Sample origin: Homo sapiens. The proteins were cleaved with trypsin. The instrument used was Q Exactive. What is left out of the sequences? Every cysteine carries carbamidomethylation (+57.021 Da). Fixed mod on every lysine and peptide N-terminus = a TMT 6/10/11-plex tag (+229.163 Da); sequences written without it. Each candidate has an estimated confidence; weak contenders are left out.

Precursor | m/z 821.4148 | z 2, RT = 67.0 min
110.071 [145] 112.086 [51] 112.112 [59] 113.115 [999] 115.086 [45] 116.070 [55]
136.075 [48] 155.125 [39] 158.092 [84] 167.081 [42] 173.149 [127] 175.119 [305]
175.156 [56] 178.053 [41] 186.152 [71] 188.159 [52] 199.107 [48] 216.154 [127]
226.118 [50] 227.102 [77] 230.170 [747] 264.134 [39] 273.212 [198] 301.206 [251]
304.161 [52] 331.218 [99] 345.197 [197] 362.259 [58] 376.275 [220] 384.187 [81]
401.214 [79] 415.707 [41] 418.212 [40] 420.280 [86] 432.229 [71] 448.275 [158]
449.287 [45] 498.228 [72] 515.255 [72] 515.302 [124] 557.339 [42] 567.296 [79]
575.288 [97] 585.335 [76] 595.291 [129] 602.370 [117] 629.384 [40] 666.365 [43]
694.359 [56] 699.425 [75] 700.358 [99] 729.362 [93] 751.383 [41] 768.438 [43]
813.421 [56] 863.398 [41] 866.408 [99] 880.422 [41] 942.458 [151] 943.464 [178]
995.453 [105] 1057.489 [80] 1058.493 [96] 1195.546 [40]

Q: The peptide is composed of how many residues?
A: It contains 12 residues.

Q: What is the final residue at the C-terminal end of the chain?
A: Arginine, R.

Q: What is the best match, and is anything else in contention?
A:
  AFHN[Deamidated]EAQVNPER: secure

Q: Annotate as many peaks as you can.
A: 175.119 -> y1 | 304.161 -> y2 | 401.214 -> y3 | 515.255 -> y4 | 813.421 -> y7 | 942.458 -> y8 | 1057.489 -> y9 | 301.206 -> b1 | 448.275 -> b2 | 585.335 -> b3 | 700.358 -> b4 | 158.092 -> y1-NH3 | 384.187 -> y3-NH3 | 498.228 -> y4-NH3 | 273.212 -> a1 | 420.280 -> a2 | 557.339 -> a3 | 110.071 -> imm. H | 112.086 -> imm. R-NH3 | 230.170 -> cleaved tag | 943.464 -> y8 13C | 1058.493 -> y9 13C